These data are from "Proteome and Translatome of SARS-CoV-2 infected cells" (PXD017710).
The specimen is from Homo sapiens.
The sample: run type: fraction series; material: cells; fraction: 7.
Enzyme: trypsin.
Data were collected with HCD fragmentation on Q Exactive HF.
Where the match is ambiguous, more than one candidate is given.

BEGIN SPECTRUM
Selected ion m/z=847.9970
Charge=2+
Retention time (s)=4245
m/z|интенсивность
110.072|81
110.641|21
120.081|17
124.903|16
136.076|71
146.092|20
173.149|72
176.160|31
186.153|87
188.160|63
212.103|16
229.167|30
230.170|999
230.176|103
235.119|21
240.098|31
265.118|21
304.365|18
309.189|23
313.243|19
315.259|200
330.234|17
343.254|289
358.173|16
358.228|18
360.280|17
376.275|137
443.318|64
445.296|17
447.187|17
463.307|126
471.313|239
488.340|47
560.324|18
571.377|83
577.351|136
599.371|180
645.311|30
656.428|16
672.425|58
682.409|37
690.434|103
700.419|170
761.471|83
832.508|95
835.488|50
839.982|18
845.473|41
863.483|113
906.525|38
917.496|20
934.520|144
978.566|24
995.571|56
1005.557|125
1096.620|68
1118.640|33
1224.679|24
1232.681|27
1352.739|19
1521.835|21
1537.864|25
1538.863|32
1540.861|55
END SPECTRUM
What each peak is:
376.275	y1 +K[+229.1629]
463.307	y2 +S
577.351	y3 +N
690.434	y4 +L
761.471	y5 +A
832.508	y6 +A
995.571	y7 +Y
1096.620	y8 +T
1224.679	y9 +Q
1352.739	y10 +Q
343.254	b1 +[+229.1629]-L
471.313	b2 +Q
599.371	b3 +Q
700.419	b4 +T
863.483	b5 +Y
934.520	b6 +A
1005.557	b7 +A
1118.640	b8 +L
1232.681	b9 +N
445.296	y2-18
560.324	y3-17
672.425	y4-18
682.409	b4-18
845.473	b5-18
917.496	b6-17
315.259	a1
443.318	a2
571.377	a3
835.488	a5
906.525	a6
265.118	int TY
358.173	int QQT
136.076	imm Y
230.170	cleaved tag
Candidates, best first:
1. [+229.1629]-LQQTYAALNSK[+229.1629], probability 99%
Elemental formula: C70[13C]8H129N17[15N]2O22 | Cleavages seen: 10 of 10 | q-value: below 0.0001 | From protein: Ras GTPase-activating-like protein IQGAP1 (IQGAP1, P46940) | Position in protein: 1506-1516 | Taxon: Homo sapiens